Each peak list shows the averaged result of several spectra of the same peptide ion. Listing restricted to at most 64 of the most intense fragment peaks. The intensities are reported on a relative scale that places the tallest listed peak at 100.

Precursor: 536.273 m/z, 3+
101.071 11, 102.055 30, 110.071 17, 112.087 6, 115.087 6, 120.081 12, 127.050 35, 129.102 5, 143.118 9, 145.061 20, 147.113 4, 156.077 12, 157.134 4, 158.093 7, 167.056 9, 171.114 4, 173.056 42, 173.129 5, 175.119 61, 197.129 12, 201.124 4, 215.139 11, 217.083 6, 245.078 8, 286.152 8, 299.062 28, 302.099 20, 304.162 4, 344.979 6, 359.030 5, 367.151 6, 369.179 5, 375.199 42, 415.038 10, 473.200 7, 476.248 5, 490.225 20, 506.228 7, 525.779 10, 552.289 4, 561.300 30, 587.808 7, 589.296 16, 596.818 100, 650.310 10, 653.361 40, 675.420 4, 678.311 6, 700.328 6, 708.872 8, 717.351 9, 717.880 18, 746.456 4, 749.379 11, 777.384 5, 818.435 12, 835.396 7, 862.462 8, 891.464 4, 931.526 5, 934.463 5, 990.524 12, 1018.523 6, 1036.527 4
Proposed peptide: GDEIAAVVLQVDAER plus a sodium ion in place of a proton (+21.982 Da), site not determined (prob. 0.99)
From protein: Small ribosomal subunit protein bS1 (rpsA, P0AG67)
Location: 412-426
Taxon: Escherichia coli
Fragment matches:
| m/z | ion |
|---|---|
| 101.071 | immonium Q |
| 102.055 | immonium E |
| 112.087 | immonium R-17 |
| 145.061 | a2 |
| 158.093 | y1-17 |
| 173.056 | b2 |
| 175.119 | y1 |
| 286.152 | y2-18 |
| 304.162 | y2 |
| 375.199 | y3 |
| 473.200 | y4-17 |
| 490.225 | y4 |
| 589.296 | y5 |
| 650.310 | a7 |
| 678.311 | b7 |
| 700.328 | y6-17 |
| 708.872 | y13-18^2 |
| 717.351 | y6 |
| 717.880 | y13^2 |
| 749.379 | a8 |
| 777.384 | b8 |
| 990.524 | a10 |
| 1018.523 | b10 |

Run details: The sample originates from Escherichia coli. Dissociation method: HCD.